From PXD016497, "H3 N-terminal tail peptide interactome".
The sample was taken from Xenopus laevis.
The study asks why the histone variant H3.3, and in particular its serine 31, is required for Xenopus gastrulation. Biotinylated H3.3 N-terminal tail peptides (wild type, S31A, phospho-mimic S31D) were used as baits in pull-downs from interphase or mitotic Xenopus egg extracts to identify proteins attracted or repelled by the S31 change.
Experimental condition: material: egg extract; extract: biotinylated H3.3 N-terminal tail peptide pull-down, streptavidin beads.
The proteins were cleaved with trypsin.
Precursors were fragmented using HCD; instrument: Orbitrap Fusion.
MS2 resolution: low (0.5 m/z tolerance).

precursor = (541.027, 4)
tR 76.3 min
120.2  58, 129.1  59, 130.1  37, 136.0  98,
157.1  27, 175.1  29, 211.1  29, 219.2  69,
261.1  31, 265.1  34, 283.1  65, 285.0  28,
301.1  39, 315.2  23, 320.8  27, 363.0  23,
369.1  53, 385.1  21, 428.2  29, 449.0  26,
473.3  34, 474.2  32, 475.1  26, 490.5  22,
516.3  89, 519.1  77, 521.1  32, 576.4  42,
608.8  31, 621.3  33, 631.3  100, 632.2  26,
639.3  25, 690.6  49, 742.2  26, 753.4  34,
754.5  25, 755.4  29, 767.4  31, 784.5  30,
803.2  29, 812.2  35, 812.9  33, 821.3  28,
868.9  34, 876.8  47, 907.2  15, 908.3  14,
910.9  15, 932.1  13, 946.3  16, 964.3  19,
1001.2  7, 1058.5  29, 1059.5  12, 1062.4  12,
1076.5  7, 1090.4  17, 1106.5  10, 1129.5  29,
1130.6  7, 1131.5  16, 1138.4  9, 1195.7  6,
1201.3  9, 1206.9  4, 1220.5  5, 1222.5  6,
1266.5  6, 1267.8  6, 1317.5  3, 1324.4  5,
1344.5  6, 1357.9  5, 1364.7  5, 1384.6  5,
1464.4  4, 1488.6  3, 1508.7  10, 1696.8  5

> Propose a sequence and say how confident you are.
VFYENEIHALWKDFPPR [0.99]

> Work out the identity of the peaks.
120.2: imm F, 136.0: imm Y, 157.1: y1-H2O, 175.1: y1, 219.2: a2, 369.1: y3, 473.3: y7++, 516.3: y4, 608.8: b10++, 631.3: y5, 632.2: y5 isotope, 639.3: y15+++, 690.6: y11++, 803.2: y13-H2O++ or y13-NH3++, 812.2: y13++, 876.8: y14++, 1058.5: y8, 1059.5: y8 isotope, 1129.5: y9, 1130.6: y9 isotope, 1266.5: y10, 1384.6: b11-H2O, 1508.7: y12

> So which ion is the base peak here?
m/z 631.3 corresponds to y5, i.e. the last 5 residues (DFPPR), charge 1+.

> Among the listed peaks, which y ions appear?
y1, y3, y4, y5, y7, y8, y9, y10, y11, y12, y13, y14 and y15.

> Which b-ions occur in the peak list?
b10.